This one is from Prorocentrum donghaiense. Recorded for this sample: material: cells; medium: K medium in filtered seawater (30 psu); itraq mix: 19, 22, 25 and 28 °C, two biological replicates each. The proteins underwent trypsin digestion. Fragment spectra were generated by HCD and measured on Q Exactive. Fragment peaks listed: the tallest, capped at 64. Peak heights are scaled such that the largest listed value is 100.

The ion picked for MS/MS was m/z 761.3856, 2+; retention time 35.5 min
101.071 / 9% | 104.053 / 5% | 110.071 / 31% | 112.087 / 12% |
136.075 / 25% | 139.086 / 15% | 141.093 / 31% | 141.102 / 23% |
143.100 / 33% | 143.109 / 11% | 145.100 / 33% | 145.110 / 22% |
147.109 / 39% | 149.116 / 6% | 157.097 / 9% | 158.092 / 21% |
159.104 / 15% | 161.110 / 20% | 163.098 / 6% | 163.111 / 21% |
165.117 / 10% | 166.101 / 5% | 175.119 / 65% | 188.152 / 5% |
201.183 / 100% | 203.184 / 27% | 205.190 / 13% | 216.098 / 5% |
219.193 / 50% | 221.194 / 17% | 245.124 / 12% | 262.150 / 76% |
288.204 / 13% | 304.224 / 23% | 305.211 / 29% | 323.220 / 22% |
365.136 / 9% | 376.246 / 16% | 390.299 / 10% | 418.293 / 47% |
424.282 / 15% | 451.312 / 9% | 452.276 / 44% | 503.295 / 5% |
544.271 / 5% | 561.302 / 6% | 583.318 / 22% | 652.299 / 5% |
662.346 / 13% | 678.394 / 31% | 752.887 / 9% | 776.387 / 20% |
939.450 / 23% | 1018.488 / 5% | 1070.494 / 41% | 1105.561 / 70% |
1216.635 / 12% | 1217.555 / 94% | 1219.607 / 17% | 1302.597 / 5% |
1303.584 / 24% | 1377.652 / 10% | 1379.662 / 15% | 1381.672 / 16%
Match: (itraq8)-FMYNTGIESR
ID confidence: firm, 99%
Lower-ranked matches: none in contention
Modifications: an iTRAQ 8-plex tag on the N-terminus
Elemental formula: C60[13C]7H104N17[15N]O20S
Calculated mass: 1520.7600 Da
Precursor error: -2.2 ppm
Intensity explained: 30%
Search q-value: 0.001
From protein: Helicase ATP-binding domain-containing protein (PCOR1329_LOCUS24030, A0ABN9RXG4)
Position in protein: 24-33
Precursor neutral mass: 1520.757 Da
Fragment ions:
y2+: 262.150
y1+: 175.119
b1+: 452.276
y9+: 1070.494
tag ion: 305.211
Imm-Y: 136.075
y8+: 939.450
b2+: 583.318
y1-NH3+: 158.092
y7+: 776.387
a1+: 424.282
y6+: 662.346
Imm-R-NH3: 112.087
y2-NH3+: 245.124
y5+: 561.302
b6+: 1018.488
Imm-M: 104.053
y5-NH3+: 544.271